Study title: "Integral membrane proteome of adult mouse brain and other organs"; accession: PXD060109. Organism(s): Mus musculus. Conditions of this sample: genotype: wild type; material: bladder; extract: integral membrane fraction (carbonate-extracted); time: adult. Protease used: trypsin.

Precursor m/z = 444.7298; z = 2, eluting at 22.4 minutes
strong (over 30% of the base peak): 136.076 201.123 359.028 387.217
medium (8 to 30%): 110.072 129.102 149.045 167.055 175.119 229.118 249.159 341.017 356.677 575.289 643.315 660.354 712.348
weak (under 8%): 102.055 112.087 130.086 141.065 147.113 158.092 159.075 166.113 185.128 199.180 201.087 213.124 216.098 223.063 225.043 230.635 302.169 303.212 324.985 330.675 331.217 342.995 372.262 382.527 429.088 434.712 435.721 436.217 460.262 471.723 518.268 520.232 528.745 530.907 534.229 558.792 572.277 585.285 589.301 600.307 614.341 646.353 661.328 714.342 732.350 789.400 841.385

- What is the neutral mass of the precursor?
  The m/z less the proton mass (1.00728), all multiplied by 2, is 887.445 Da.

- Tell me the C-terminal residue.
  Arginine [R].

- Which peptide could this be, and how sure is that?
  DLAEERR, 0.90

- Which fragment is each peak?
  m/z 175.119: y(1)
m/z 331.217: y(2)
m/z 460.262: y(3)
m/z 589.301: y(4)
m/z 330.675: y(5)++
m/z 387.217: y(6)++
m/z 229.118: b(2)
m/z 714.342: b(6)
m/z 158.092: y(1)-NH3
m/z 572.277: y(4)-NH3
m/z 643.315: y(5)-NH3
m/z 201.123: a(2)
m/z 435.721: precursor-H2O++
m/z 436.217: precursor-NH3++
m/z 102.055: imm E
m/z 112.087: imm R-NH3

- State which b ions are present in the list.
  b2 and b6.

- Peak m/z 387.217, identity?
  Peak at m/z 387.217, assigned y(6)++: the last 6 residues (LAEERR), charge 2+.

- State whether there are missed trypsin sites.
  Count: 1. Location: after R6.

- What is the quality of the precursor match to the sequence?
  m/z calculated: 444.7303. Resulting error: -1.2 ppm.